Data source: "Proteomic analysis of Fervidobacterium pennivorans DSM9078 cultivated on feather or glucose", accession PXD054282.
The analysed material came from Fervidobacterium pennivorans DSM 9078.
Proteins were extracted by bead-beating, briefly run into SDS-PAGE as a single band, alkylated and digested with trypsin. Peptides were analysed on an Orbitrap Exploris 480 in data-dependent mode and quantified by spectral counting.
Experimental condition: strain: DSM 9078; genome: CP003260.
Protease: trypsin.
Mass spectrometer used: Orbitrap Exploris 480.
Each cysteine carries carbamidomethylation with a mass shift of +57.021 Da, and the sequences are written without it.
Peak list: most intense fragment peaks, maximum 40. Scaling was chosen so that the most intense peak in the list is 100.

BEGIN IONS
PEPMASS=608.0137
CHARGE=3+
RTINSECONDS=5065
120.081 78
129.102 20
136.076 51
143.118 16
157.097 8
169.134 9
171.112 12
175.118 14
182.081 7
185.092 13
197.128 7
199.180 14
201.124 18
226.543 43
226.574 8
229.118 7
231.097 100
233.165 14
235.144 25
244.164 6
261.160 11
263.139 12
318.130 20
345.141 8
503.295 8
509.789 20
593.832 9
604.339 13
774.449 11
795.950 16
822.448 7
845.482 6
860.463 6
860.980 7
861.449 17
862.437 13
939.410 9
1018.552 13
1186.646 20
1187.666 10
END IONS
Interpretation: YVFILPAPVIENYKR
Chance of being right: 90%
Modifications: none | Calculated monoisotopic mass: 1821.0189 Da | Precursor mass error: +0.2 ppm | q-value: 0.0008 | Protein match: Uncharacterized protein (Ferpe_1544, H9UDL8) | Location: 96-110 | Order taken from the database: Y1-V2, F3-L5, P6-A7, P8-V9, I10-K14
Peak assignments:
- Imm-F, 120.081
- Imm-Y, 136.076
- a2, 235.144
- y8++, 509.789
- y10, 1186.646
- y1, 175.118
- y8, 1018.552
- b2, 263.139
- y10++, 593.832
- y6, 822.448